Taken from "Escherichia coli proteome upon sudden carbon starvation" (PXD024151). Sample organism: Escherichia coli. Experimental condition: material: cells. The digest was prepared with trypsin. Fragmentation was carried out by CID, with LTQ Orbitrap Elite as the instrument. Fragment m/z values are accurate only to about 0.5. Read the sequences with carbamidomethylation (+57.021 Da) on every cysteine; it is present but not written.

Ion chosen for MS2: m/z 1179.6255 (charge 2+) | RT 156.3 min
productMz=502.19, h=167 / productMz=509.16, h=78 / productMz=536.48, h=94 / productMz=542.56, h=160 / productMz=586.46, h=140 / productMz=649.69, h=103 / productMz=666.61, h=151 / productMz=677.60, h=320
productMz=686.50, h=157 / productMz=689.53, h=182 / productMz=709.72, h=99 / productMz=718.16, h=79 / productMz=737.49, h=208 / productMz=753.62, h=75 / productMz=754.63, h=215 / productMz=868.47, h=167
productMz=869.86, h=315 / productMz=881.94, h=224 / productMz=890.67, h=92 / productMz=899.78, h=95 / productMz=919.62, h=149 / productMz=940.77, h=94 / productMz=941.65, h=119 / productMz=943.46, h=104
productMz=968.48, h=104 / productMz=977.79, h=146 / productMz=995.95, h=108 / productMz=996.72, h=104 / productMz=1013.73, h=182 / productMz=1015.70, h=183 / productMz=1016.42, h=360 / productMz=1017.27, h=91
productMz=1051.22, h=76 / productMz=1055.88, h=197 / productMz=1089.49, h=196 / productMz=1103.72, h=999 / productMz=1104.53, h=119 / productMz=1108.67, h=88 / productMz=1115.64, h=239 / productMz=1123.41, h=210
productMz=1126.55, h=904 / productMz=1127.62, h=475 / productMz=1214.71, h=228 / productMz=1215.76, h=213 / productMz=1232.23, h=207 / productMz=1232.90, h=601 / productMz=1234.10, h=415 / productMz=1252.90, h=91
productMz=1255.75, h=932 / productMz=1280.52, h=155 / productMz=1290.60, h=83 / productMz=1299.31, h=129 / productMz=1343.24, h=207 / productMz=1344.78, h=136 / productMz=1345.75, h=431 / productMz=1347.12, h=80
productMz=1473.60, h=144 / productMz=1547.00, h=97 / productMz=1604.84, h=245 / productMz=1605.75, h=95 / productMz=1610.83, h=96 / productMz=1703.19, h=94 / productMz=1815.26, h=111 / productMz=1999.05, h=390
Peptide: IANASALLMQLESPLESVMAAAK
Confidence in the match: 90%
Modifications: none; Monoisotopic mass: 2357.2335 Da; Precursor error: +1.3 ppm; Explained intensity: 57%; Protein match: Ribokinase (rbsK, P0A9J7); Protein's organism: Escherichia coli
Explained peaks: y(7)+ 677.60, y(9)+ 919.62, y(10)+ 1016.42, y(11)+ 1103.72, y(12)+ 1232.90, y(13)+ 1345.75, y(14)+ 1473.60, y(15)+ 1604.84, y(22)++ 1123.41, b(8)+ 754.63, b(10)+ 1013.73, b(11)+ 1126.55, b(12)+ 1255.75, b(19)+ 1999.05, y(12)-H2O+ 1214.71, b(9)-NH3+ 868.47, b(11)-H2O+ 1108.67, b(8)-NH3+ or y(14)++ 737.49, y(10)+ iso1 1017.27, y(11)+ iso1 1104.53, b(11)+ iso1 1127.62, y(12)-H2O+ iso1 1215.76, y(15)+ iso1 1605.75